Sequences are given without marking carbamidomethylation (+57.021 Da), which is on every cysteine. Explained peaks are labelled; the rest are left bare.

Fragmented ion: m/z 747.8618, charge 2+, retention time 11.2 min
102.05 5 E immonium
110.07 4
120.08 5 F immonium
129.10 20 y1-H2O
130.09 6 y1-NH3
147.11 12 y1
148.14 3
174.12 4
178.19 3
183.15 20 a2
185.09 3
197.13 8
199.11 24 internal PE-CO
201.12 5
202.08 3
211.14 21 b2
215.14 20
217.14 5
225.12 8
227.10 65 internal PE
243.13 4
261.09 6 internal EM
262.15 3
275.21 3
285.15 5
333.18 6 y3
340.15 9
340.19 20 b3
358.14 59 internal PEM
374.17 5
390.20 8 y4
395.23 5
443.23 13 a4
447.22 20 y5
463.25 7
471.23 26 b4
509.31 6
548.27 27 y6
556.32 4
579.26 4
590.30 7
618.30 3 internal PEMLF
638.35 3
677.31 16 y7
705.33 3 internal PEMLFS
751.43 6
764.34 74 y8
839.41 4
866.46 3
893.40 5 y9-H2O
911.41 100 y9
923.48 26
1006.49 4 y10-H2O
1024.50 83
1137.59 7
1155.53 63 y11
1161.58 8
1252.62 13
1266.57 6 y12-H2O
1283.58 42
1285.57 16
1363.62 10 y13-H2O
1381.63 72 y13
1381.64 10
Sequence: IPEMLFSETGGGEK, 0.99
PTMs: none; Molecular formula: C65H103N15O23S; Precursor mass error: +1.2 ppm; Matched intensity: 67%; Bond coverage: 12 of 13; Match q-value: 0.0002; Measured neutral mass: 1493.709 Da; Order not fixed by the main ion series: G12-E13

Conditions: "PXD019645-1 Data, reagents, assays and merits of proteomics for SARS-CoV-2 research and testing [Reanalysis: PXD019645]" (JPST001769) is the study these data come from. Digestion of the proteins employed trypsin. The data come from Orbitrap Fusion Lumos.